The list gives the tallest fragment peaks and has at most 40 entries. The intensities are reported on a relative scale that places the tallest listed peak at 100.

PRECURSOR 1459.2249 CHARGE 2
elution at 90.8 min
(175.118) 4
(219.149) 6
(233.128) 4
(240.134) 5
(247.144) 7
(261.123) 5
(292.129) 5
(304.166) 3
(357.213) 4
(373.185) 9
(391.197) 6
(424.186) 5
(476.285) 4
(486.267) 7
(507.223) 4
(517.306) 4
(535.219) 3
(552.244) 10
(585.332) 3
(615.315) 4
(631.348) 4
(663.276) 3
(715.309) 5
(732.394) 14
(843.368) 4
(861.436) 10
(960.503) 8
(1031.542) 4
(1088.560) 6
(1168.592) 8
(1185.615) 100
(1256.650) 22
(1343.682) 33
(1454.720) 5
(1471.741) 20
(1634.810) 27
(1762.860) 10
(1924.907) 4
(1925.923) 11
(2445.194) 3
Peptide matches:
#1 LVGSFVEPYYQYQSAPGAVETNSAALR [fair, 75%]
Matched peaks: y1 +R 175.118, y5 517.306, y6 +N 631.348, y8 +ET 861.436, y9 +V 960.503, y10 +A 1031.542, y11 +G 1088.560, y12 +P 1185.615, y13 +A 1256.650, y14 +S 1343.682, y15 +Q 1471.741, y16 +Y 1634.810, y17 +Q 1762.860, y18 +Y 1925.923, b4 357.213, b7 +FVE 732.394, y12-NH3 1168.592, y15-NH3 1454.720, b5-H2O 486.267, b6-H2O 585.332, FV-CO internal 219.149, PY-CO internal 233.128, FV internal 247.144, PY internal 261.123, YQ internal 292.129, VGSF internal 391.197, PYY internal 424.186, PYYQ internal 552.244, PYYQY internal 715.309

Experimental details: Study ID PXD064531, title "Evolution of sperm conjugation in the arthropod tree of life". Spermatostyles microdissected from seminal vesicles, sperm removed, solubilised in Laemmli buffer, separated by SDS-PAGE into 4 slices, in-gel trypsin digestion; nanoLC C18 90 min gradient on Orbitrap Fusion Lumos, data-dependent top-20 CID MS/MS. Sample details: organism: Cuerna striata; material: spermatostyles (pooled from several males); extract: SDS-PAGE gel slice, in-gel tryptic digest; fraction: gel slice 3. Proteins were subjected to digestion with trypsin. Acquisition was done on Orbitrap Fusion Lumos.